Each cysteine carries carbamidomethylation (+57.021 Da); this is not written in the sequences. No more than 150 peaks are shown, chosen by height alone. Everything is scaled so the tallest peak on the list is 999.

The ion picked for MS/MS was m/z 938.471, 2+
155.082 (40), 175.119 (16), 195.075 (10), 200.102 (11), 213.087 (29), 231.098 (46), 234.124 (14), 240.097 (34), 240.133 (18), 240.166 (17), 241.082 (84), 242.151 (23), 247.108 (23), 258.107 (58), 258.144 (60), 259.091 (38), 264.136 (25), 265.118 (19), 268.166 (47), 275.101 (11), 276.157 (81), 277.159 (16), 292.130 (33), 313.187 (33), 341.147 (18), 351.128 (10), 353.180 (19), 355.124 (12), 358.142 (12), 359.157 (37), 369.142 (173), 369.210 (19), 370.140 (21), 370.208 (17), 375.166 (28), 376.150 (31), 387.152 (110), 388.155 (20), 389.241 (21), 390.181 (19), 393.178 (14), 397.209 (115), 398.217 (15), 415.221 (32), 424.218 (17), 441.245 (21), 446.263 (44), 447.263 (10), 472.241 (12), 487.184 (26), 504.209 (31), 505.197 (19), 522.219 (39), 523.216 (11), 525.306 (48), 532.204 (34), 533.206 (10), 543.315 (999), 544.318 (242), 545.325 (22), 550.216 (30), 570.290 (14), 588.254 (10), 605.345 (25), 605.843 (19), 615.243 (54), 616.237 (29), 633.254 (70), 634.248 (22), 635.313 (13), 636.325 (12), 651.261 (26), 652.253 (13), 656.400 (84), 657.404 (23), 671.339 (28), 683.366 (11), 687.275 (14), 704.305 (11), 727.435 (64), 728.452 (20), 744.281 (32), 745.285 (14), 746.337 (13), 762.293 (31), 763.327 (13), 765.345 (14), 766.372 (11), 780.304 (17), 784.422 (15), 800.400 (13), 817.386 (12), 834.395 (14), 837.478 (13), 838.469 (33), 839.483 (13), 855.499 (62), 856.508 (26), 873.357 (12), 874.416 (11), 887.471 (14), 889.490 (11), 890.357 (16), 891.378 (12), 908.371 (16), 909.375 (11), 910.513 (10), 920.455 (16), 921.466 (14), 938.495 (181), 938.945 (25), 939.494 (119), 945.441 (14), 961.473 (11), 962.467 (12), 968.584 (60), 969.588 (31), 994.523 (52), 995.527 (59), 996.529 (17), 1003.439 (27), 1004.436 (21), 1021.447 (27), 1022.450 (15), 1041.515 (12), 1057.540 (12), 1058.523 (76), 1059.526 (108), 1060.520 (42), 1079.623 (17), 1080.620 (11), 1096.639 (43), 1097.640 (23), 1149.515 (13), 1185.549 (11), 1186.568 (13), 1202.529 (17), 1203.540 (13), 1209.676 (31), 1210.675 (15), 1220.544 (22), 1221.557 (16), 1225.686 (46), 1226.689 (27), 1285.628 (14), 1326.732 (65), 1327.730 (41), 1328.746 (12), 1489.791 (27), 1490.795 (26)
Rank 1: EEQYTEQLQAIPGIEK, 99%
PTMs: none
Chemical formula: C82H130N20O30
Calculated mass: 1874.9262 Da
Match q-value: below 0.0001
Taxon: Bombyx mori
Residues the ladder does not order: E15-K16
Ion assignments: 155.082 [PG internal]; 200.102 [QA internal]; 231.098 [a2]; 240.097 [EQ-H2O internal]; 241.082 [b2-H2O]; 242.151 [QL internal]; 247.108 [YT-H2O internal]; 258.107 [EQ internal]; 258.144 [y2-H2O]; 259.091 [b2]; 264.136 [QY-CO internal]; 265.118 [YT internal]; 268.166 [IPG internal]; 276.157 [y2]; 277.159 [y2 13C]; 292.130 [QY internal]; 313.187 [LQA internal]; 359.157 [a3]; 369.142 [b3-H2O]; 370.208 [QLQ internal]; 375.166 [QYT-H2O internal]; 387.152 [b3]; 388.155 [b3 13C]; 389.241 [y3]; 393.178 [QYT internal]; 397.209 [PGIE internal]; 441.245 [QLQA internal]; 446.263 [y4]; 447.263 [y4 13C]; 472.241 [TEQL internal]; 522.219 [a4]; 525.306 [y5-H2O]; 532.204 [b4-H2O]; 533.206 [b4-H2O 13C]; 543.315 [y5]; 544.318 [y5 13C]; 545.325 [y5 13C2]; 550.216 [b4]; 633.254 [b5-H2O]; 651.261 [b5]; 656.400 [y6]; 657.404 [y6 13C]; 727.435 [y7]; 762.293 [b6-H2O]; 780.304 [b6]; 837.478 [y8-H2O]; 838.469 [y8-NH3]; 855.499 [y8]; 856.508 [y8 13C]; 890.357 [b7-H2O]; 908.371 [b7]; 909.375 [b7 13C]; 968.584 [y9]; 969.588 [y9 13C]; 1003.439 [b8-H2O]; 1004.436 [b8-H2O 13C]; 1021.447 [b8]; 1022.450 [b8 13C]; 1079.623 [y10-NH3]; 1080.620 [y10-NH3 13C]; 1096.639 [y10]; 1097.640 [y10 13C]; 1149.515 [b9]; 1202.529 [b10-H2O]; 1203.540 [b10-H2O 13C]; 1220.544 [b10]; 1221.557 [b10 13C]; 1225.686 [y11]; 1226.689 [y11 13C]; 1326.732 [y12]; 1327.730 [y12 13C]; 1489.791 [y13]; 1490.795 [y13 13C]

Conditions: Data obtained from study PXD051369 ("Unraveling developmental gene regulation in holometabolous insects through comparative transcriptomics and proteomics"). Sample: Bombyx mori. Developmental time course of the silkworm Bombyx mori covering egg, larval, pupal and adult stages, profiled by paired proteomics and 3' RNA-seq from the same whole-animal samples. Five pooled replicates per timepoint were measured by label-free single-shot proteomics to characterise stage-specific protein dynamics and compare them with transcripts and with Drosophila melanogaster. Sample conditions: material: whole animal; time: pupa, day 3 post-pupation; stage: pupa. The proteins underwent trypsin digestion. The instrument in this experiment was Orbitrap Exploris 480; ions were fragmented by HCD.